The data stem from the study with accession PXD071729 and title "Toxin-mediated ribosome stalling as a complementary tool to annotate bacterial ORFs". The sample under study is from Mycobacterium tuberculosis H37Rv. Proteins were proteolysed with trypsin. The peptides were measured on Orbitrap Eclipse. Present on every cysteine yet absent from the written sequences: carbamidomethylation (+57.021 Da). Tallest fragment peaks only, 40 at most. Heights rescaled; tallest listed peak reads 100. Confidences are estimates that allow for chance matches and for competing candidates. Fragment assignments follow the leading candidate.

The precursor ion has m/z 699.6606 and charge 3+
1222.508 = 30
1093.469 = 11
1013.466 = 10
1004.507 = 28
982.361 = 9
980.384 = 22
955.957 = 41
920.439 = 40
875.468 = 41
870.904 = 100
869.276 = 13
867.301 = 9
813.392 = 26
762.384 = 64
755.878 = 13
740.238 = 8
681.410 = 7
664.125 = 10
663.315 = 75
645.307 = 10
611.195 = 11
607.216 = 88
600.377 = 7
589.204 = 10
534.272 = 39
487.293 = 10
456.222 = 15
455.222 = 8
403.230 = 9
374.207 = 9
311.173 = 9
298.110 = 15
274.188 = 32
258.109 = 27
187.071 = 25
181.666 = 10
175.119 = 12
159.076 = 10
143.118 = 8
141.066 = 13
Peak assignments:
175.12: y1 +R
274.19: y2 +V
403.23: y3 +E
534.27: y4 +M
663.32: y5 +E
762.38: y6 +V
875.47: y7 +L
1004.51: y8 +E
755.88: y12 2+
813.39: y13 2+ +D
870.90: y14 2+ +D
920.44: y15 2+ +V
955.96: y16 2+ +A
1013.47: y17 2+ +D
187.07: b2 +AD
258.11: b3 +A
867.30: b8
980.38: b9 +L
1093.47: b10 +L
1222.51: b11 +E
645.31: y5-H2O
159.08: a2
What it could be:
#1 ADAVDDEELLELVEMEVR with a sodium ion in place of a proton (+21.982 Da); the site is not settled 90%
Species: Mycobacterium tuberculosis
Neutral mass: 2095.960 Da